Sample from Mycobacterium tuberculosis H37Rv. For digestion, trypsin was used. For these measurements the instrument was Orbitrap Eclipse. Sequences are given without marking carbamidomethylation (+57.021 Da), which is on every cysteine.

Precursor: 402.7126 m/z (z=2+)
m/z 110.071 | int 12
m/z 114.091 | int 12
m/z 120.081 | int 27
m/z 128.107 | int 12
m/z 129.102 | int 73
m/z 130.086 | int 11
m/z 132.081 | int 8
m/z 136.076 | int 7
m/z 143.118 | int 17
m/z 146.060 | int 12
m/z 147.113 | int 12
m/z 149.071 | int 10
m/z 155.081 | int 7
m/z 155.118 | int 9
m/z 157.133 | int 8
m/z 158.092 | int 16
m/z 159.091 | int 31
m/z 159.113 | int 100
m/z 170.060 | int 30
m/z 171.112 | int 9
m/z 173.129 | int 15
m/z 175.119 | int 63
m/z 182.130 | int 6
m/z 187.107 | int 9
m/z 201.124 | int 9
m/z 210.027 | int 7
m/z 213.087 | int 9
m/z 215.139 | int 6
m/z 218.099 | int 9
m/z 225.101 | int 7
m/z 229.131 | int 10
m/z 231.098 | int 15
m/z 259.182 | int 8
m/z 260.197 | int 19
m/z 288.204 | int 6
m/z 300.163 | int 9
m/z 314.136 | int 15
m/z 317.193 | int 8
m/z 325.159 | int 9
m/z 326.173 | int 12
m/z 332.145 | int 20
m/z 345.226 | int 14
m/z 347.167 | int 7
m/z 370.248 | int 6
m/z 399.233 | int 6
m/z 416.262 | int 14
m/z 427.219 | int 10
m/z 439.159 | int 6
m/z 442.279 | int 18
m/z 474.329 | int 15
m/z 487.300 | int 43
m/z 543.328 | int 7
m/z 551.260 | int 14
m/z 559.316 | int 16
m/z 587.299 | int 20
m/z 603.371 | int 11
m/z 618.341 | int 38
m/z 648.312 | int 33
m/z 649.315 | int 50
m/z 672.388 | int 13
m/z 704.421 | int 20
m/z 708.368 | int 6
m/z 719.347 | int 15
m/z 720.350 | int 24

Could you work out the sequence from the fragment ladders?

The precursor, m/z 402.7126 with charge state 2+, has neutral mass 803.411 Da.

Reading the y ions from the C-terminus, with water plus a proton (19.018) as the start:
y1 175.119: +156.101 = R
y3 317.193: +142.074 = tentatively A + A
y4 416.262: +99.069 = V
y5 487.300: +71.038 = A
y6 618.341: +131.041 = M
Taking the last y ion from MH+ leaves 186.08 = W

Result: WMAV{142.074}R, incomplete where a mass is shown.

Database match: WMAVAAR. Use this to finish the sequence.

142.074 = AA (calculated 142.074)
Total: 803.411 Da calculated, 803.411 Da from the precursor.

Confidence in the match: 99%
Ion assignments: 158.092 [y1-17], 159.091 [imm. W], 175.119 [y1], 229.131 [y2-17], 300.163 [y3-17], 317.193 [y3], 399.233 [y4-17], 416.262 [y4], 487.300 [y5], 618.341 [y6]
Likely also present: SVAVKAPGFGDR, 3+, precursor 401.89. Ions: 187.107 [b2], 347.167 [y3], 551.260 [y5], 648.312 [y6], 719.347 [y7]